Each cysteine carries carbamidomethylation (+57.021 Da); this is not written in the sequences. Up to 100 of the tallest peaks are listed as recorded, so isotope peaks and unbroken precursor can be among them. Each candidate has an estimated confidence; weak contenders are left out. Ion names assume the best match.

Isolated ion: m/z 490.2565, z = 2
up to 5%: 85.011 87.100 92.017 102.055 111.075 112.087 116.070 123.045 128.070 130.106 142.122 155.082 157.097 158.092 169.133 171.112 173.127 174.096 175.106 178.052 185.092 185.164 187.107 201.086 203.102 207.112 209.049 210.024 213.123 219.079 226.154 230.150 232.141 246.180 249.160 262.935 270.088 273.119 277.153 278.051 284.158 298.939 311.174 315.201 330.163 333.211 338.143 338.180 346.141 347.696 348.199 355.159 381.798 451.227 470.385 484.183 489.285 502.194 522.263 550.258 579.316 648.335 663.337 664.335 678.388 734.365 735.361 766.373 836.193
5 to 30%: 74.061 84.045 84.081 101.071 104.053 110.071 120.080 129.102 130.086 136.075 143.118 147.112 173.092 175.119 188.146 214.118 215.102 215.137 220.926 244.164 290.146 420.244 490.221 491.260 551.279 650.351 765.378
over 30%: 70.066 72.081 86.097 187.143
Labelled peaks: y1 +K at 147.11; y2 +V at 246.18; y3 +S at 333.21; y4 +S at 420.24; y5 +M at 551.28; y6 +V at 650.35; y7 +D at 765.38; b2 +TI at 215.14; b3 +D at 330.16; y1-18 at 129.10; y1-17 at 130.09; y3-18 at 315.20; a1 at 74.06; a2 at 187.14; int SV at 187.11; int DV at 215.10; int MS at 219.08; int DVM at 346.14; imm V at 72.08; imm K-17 at 84.08; imm L/I at 86.10; imm M at 104.05; imm L/I 13C at 87.10; y1-18 13C at 130.11; a2 13C at 188.15
Best hit: TIDVMSSVK (secure)
Molecular formula: C41H74N10O15S; Error: -7.3 ppm; Share of listed intensity explained: 51%; Cleavages seen: 7 of 8; Source protein: UDP-2,3-diacylglucosamine pyrophosphatase (NITMOv2_3535, A0A0K2GH48); Location: 232-240; Precursor neutral mass: 978.498 Da; Order taken from the database: T1-I2

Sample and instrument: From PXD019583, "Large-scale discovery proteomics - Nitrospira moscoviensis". Biological source: Nitrospira moscoviensis. Conditions of this sample: run type: fraction series; strain: M-1; genome: NZ_CP011801.1; material: cells; medium: NOB mineral salts medium with nitrite; setting: membrane bioreactor, steady state; extract: soluble protein fraction, high pH reversed-phase fractionated; fraction: high pH fraction 3. The proteins were cleaved with trypsin. Run on Q Exactive.